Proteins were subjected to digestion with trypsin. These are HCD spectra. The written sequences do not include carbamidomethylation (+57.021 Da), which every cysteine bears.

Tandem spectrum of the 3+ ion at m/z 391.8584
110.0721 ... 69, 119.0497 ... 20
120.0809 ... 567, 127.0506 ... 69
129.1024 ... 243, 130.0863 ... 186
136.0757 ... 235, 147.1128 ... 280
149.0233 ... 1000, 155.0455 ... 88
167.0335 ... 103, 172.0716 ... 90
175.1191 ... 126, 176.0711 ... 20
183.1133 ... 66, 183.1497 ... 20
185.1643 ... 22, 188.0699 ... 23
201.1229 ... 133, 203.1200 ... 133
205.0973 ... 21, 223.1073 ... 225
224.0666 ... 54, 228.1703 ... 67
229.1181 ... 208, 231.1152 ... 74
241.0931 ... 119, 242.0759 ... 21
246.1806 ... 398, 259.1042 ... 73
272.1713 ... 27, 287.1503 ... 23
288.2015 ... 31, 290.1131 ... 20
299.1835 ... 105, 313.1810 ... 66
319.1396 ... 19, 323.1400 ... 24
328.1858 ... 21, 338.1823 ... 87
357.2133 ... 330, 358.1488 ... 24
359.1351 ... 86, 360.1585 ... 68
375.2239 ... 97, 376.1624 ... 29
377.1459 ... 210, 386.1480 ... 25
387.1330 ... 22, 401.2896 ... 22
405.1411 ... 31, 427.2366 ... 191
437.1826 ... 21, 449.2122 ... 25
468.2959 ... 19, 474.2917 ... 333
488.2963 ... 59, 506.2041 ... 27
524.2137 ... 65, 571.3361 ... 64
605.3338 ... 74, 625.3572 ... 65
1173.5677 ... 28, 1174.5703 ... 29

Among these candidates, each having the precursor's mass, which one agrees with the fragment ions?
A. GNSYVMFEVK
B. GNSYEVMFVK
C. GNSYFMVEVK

(C)
Matched b and y ions per candidate: 5 for A, 4 for B and 7 for C.

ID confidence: near certain
Peak assignments: y1+ +K 147.1128 | y2+ +V 246.1806 | y3+ +E 375.2239 | y4+ +V 474.2917 | y5+ +M 605.3338 | b2+ +GN 172.0716 | b3+ +S 259.1042 | y1-H2O+ 129.1024 | y1-NH3+ 130.0863 | y2-H2O+ 228.1703 | y3-H2O+ 357.2133 | b2-NH3+ 155.0455 | b3-H2O+ 241.0931 | b3-NH3+ 242.0759 | b4-NH3+ 405.1411 | prec+ 1173.5677 | int. VE-CO 201.1229 | int. MV-CO 203.1200 | int. VE 229.1181 | int. MV 231.1152 | int. VEV 328.1858 | int. MVE 360.1585 | imm F 120.0809 | imm Y 136.0757 | prec+ isotope 1174.5703